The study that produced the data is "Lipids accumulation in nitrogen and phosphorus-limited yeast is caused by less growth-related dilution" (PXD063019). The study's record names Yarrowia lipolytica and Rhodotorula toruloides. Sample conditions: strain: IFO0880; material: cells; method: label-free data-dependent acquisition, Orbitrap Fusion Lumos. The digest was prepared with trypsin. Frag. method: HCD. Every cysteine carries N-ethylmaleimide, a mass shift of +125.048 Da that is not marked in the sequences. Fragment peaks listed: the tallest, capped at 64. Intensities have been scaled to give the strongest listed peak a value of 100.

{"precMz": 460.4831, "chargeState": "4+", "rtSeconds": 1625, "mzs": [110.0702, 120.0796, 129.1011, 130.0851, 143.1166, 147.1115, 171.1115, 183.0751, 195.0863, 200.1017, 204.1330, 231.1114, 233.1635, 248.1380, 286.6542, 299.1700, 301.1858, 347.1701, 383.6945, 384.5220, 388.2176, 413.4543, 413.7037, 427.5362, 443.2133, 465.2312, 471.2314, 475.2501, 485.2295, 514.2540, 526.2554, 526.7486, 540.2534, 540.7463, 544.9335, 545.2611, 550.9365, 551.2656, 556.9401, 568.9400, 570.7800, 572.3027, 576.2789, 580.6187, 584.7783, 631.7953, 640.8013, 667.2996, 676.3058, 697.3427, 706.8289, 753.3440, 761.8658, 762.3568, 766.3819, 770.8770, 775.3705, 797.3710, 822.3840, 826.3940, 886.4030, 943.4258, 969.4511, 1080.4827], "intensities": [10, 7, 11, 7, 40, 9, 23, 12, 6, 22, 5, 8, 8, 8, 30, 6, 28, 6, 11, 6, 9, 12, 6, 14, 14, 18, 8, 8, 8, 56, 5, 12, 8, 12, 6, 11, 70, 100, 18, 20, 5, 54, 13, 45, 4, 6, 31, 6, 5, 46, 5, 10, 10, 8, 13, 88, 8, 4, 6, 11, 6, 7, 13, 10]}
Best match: VAQFIENRDGHPSSPGK [confident]
Chemical formula: C79H123N25O26; Precursor error: -2.1 ppm; Matched intensity: 62%; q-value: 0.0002
Assignments: y1 at 147.11, y2 at 204.13, y3 at 301.19, y4 at 388.22, y5 at 475.25, y6 at 572.30, y6++ at 286.65, y8 at 766.38, y8++ at 383.69, y11++ at 576.28, y11+++ at 384.52, y12++ at 640.80, y12+++ at 427.54, y13++ at 697.34, y13+++ at 465.23, y14++ at 770.88, y14+++ at 514.25, y15+++ at 556.94, y16+++ at 580.62, b2 at 171.11, b3 at 299.17, y1-H2O at 129.10, y1-NH3 at 130.09, y12-H2O++ at 631.80, y14-H2O++ at 761.87, y14-NH3++ at 762.36, y15-NH3++ at 826.39, a2 at 143.12, int(GH) at 195.09, int(AQ) at 200.10, int(AQF) at 347.17, imm(H) at 110.07, imm(F) at 120.08